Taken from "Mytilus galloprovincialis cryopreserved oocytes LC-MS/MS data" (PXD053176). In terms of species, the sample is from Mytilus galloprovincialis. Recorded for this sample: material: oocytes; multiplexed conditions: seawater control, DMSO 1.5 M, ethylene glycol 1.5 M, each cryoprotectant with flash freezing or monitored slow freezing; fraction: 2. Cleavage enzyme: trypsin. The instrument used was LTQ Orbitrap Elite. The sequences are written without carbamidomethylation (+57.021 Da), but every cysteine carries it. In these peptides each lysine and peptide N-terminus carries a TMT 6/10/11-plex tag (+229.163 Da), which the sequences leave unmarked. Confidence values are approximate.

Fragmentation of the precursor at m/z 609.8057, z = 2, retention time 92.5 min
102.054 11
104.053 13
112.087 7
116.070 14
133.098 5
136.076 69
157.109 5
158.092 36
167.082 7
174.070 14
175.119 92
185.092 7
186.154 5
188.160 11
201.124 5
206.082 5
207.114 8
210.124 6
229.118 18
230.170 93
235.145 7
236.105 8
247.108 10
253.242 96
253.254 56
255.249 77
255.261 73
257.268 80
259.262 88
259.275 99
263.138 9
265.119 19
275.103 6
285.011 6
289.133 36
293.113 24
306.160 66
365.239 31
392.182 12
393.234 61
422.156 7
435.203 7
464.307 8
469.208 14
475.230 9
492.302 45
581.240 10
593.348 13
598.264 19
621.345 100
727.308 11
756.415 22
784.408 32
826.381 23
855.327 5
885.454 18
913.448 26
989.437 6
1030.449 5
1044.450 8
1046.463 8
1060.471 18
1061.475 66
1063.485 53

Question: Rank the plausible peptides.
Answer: YVEYEMR
Estimated probability: 99%

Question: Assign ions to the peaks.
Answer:
- 102.054: E immonium
- 104.053: M immonium
- 112.087: R-17 immonium
- 136.076: Y immonium
- 157.109: y1-18
- 158.092: y1-17
- 175.119: y1
- 230.170: intact tag
- 289.133: y2-17
- 306.160: y2
- 365.239: a1
- 392.182: internal-VEY
- 393.234: b1
- 422.156: internal-EYE
- 435.203: y3
- 464.307: a2
- 492.302: b2
- 581.240: y4-17
- 593.348: a3
- 598.264: y4
- 621.345: b3
- 727.308: y5
- 756.415: a4
- 784.408: b4
- 826.381: y6
- 885.454: a5
- 913.448: b5